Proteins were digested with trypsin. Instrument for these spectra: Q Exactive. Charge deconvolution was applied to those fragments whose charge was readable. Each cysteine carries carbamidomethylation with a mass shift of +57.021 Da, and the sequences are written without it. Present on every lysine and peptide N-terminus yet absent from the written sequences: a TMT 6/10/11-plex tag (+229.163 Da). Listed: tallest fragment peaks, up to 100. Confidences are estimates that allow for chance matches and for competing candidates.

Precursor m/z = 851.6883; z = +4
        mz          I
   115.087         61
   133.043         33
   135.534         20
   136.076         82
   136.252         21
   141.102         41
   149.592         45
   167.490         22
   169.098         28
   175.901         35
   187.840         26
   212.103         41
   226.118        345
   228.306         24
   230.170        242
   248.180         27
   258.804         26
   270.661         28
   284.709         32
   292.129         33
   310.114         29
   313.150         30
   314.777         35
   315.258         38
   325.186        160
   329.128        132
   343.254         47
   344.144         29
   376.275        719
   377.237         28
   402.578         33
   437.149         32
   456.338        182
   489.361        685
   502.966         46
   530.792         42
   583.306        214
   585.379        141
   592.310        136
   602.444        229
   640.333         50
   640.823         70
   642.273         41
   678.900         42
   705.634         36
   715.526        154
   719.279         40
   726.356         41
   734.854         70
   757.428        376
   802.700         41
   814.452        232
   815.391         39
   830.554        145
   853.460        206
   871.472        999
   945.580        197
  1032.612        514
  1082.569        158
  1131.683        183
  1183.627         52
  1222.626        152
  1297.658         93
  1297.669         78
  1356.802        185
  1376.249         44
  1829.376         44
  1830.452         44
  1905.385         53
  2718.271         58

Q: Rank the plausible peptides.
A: LLEGDGGPNTGGMGAYCPAPQVSN[Deamidated]DLLLK, 99%

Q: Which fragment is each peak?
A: C(cam) immonium = 133.043, Y immonium = 136.076, internal-PA-CO = 141.102, internal-PA = 169.098, internal-PN = 212.103, internal-PQ = 226.118, whole tag = 230.170, internal-GAY = 292.129, internal-PNT = 313.150, a1 = 315.258, internal-PQV = 325.186, internal-CPA = 329.128, b1 = 343.254, internal-N[Deamidated]DL = 344.144, y1 = 376.275, b2 = 456.338, y2 = 489.361, b3 = 585.379, y3 = 602.444, internal-PQVSN[Deamidated]D = 642.273, y10++ = 678.900, y4 = 715.526, b5 = 757.428, b6 = 814.452, y5 = 830.554, b7-H2O = 853.460, b7 = 871.472, y6 = 945.580, y7 = 1032.612, b9 = 1082.569, y8 = 1131.683, b11-H2O = 1222.626, b12 = 1297.658, y10 = 1356.802

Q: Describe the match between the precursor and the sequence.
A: The error is +1.0 ppm relative to the theoretical m/z of 851.6874.

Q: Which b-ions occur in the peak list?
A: b1, b2, b3, b5, b6, b7, b9 and b12.

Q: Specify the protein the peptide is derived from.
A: Trifunctional purine biosynthetic protein adenosine-3 (GART, P22102), residues 221 to 249.

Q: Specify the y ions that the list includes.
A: y1, y2, y3, y4, y5, y6, y7, y8 and y10.